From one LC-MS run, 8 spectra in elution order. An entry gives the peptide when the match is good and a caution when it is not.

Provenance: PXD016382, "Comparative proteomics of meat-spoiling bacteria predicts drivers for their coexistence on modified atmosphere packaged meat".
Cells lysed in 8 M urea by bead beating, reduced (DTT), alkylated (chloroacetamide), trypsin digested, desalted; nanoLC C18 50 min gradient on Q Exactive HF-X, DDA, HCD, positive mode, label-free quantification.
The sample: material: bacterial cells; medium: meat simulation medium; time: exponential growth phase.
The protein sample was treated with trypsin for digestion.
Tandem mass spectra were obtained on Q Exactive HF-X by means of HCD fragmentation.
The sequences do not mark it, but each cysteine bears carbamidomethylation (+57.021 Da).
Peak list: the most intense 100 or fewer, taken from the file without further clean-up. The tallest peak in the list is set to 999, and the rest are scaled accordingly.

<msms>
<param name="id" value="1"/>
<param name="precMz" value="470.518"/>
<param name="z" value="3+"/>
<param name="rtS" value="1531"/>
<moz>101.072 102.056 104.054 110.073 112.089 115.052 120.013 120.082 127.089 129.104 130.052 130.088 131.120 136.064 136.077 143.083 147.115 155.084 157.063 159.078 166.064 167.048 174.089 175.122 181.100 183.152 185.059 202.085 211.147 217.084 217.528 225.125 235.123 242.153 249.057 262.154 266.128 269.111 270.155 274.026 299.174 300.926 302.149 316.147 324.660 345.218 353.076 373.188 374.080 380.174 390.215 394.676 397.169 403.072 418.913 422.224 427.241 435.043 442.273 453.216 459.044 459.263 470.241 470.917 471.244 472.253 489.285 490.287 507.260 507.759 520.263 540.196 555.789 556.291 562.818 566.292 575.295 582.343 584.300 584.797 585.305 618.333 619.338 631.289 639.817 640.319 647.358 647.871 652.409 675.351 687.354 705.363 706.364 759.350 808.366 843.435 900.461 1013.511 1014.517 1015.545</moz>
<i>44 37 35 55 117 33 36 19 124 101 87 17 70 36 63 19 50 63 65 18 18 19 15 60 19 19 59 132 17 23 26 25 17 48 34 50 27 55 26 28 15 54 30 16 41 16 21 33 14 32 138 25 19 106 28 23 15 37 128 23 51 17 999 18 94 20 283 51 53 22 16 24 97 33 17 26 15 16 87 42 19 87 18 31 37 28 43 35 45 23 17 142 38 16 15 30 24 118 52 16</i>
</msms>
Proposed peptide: unidentified
Observed mass: 1408.532 Da

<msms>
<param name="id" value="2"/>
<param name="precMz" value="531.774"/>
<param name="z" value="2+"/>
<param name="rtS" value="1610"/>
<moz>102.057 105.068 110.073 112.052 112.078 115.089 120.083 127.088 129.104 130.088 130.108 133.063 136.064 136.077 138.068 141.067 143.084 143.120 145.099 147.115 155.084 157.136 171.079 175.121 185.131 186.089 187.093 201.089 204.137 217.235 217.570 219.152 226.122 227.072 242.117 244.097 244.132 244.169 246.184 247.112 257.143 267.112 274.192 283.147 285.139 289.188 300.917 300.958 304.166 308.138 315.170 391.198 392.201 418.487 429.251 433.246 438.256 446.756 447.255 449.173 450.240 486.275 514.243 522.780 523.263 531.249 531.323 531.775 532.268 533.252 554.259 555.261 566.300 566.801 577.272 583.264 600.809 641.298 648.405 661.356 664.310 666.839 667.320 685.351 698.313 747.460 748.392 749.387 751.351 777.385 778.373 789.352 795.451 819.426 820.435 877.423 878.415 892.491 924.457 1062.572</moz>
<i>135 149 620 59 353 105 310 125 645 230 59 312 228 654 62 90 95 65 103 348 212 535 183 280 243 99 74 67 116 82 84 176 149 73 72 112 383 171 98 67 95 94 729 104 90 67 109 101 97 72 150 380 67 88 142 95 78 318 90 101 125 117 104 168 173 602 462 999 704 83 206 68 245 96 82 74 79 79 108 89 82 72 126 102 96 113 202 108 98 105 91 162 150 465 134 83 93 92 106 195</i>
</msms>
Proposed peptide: none found
Observed mass: 1061.533 Da

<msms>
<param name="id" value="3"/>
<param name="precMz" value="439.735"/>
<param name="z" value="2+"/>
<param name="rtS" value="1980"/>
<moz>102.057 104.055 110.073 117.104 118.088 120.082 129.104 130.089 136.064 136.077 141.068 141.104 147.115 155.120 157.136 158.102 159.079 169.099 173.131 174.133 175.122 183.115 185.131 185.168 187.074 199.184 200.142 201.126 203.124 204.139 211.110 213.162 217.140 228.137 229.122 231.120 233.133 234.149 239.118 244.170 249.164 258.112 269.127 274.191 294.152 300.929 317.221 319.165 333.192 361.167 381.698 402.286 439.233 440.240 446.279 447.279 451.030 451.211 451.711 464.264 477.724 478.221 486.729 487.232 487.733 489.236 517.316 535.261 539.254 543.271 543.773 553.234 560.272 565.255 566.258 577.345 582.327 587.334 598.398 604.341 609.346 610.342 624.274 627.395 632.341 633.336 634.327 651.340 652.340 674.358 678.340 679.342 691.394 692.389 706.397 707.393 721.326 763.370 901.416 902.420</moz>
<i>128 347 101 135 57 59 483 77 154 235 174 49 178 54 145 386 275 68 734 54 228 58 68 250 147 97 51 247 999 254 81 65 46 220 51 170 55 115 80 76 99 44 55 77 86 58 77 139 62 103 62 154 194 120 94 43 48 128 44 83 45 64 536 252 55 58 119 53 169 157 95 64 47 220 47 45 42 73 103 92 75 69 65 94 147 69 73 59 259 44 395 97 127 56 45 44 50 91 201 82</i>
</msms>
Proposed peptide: SLLSDESK (0.85)
Observed mass: 877.455 Da
Annotated peaks:
y1: 147.12
y2: 234.15
y4: 478.22
y5: 565.26
y6: 678.34
b2: 201.13
y1-H2O: 129.10
y1-NH3: 130.09
b2-H2O: 183.12
a2: 173.13
immonium E: 102.06
a2 M+1: 174.13
y5 M+1: 566.26
y6 M+1: 679.34

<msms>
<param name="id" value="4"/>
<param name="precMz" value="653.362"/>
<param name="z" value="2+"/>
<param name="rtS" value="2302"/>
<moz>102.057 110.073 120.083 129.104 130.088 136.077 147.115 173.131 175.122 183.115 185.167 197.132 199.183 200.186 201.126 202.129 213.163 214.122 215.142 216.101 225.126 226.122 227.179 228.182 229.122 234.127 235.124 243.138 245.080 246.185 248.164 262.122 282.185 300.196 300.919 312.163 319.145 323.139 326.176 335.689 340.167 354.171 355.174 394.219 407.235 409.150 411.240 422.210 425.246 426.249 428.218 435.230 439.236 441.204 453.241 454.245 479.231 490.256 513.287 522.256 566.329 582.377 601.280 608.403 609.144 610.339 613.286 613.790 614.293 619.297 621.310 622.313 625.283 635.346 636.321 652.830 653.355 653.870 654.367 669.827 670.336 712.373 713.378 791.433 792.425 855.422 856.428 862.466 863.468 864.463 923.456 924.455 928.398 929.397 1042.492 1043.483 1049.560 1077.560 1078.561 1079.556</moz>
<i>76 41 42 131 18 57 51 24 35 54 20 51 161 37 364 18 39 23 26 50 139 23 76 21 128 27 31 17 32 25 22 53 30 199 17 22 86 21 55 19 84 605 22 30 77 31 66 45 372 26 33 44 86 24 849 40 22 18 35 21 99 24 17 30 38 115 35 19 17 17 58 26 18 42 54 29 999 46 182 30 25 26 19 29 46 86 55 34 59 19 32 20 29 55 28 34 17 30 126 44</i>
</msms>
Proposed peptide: unidentified
Observed mass: 1304.709 Da

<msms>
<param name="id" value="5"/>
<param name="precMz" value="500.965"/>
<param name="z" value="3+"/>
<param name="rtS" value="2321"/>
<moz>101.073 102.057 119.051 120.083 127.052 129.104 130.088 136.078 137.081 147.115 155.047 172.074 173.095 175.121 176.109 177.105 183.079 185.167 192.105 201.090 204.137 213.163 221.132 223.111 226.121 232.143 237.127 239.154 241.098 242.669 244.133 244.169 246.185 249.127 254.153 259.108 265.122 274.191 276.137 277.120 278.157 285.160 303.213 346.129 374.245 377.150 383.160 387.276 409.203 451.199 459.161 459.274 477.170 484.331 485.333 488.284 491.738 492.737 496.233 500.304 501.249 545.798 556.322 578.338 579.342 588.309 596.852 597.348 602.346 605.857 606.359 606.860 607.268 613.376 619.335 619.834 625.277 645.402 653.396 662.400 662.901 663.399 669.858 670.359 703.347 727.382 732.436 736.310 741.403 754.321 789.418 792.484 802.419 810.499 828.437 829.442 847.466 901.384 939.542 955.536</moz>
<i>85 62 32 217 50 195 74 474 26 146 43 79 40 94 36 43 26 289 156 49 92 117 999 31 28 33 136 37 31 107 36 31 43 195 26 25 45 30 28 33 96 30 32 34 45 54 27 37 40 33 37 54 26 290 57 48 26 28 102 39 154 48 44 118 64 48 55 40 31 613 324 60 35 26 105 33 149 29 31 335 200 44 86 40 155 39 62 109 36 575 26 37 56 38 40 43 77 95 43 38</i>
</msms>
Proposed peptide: none found
Observed mass: 1499.873 Da

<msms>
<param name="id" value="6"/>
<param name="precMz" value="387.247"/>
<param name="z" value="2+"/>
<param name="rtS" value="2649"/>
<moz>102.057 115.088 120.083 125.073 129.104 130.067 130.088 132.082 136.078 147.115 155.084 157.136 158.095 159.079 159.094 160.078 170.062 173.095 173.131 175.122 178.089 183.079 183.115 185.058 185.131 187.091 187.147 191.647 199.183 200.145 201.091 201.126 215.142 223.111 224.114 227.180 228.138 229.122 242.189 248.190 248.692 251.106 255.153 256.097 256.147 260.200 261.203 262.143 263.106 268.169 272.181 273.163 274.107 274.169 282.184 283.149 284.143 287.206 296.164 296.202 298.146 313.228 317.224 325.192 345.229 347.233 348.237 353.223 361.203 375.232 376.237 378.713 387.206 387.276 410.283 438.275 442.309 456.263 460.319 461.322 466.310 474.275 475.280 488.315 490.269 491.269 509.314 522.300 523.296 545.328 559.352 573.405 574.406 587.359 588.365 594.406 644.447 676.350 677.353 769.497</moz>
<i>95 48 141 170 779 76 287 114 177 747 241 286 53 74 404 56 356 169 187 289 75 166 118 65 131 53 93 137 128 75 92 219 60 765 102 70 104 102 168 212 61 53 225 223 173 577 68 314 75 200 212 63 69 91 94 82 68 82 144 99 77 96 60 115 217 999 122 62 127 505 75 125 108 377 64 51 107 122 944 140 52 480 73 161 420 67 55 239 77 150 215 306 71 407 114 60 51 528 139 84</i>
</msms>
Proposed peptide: EAILSLK (0.95)
Observed mass: 772.479 Da
Annotated peaks:
y1: 147.12
y2: 260.20
y3: 347.23
y4: 460.32
y5: 573.41
y5 2+: 287.21
y6: 644.45
b2: 201.09
y1-H2O: 129.10
y1-NH3: 130.09
y2-H2O: 242.19
y4-H2O: 442.31
b2-H2O: 183.08
b3-H2O: 296.16
a1: 102.06
a2: 173.10
y2 M+1: 261.20
y3 M+1: 348.24
y4 M+1: 461.32
y5 M+1: 574.41

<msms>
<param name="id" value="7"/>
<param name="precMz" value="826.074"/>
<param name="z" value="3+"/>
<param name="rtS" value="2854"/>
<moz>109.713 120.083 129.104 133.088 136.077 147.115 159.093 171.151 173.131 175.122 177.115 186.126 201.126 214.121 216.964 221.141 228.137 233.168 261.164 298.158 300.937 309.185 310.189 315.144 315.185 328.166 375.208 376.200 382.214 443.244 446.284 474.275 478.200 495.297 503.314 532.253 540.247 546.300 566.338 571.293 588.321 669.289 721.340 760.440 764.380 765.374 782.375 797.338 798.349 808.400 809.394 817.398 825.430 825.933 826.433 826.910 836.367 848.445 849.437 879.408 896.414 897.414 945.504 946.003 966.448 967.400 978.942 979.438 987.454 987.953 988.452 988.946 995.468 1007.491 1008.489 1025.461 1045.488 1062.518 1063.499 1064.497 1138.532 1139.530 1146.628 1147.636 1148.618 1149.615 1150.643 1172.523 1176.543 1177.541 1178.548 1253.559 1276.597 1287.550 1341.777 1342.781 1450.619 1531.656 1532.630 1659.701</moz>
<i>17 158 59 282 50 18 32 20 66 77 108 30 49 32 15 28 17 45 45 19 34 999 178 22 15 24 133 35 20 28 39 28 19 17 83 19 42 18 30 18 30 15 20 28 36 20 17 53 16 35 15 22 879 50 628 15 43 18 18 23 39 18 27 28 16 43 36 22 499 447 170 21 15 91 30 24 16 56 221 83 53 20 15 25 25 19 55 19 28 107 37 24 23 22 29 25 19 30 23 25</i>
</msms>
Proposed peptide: unidentified
Observed mass: 2475.200 Da

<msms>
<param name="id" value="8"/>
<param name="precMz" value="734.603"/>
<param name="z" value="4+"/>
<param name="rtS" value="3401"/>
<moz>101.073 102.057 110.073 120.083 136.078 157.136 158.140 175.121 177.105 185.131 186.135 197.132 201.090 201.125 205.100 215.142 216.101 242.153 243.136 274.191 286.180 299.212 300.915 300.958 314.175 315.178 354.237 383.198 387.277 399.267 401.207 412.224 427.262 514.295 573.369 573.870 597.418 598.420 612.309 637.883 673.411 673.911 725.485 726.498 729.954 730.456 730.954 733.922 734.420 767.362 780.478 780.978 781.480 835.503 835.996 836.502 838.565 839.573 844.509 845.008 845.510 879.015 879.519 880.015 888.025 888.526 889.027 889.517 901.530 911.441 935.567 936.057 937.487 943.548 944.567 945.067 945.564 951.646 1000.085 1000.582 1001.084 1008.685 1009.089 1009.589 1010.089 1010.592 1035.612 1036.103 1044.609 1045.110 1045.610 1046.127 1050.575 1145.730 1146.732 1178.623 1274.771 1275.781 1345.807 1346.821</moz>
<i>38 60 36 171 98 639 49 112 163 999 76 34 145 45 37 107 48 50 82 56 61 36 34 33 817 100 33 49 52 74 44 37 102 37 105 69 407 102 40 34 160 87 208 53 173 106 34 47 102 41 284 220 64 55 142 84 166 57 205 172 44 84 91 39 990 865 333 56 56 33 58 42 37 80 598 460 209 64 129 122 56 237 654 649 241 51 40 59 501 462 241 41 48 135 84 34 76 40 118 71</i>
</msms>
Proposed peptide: unknown
Observed mass: 2934.383 Da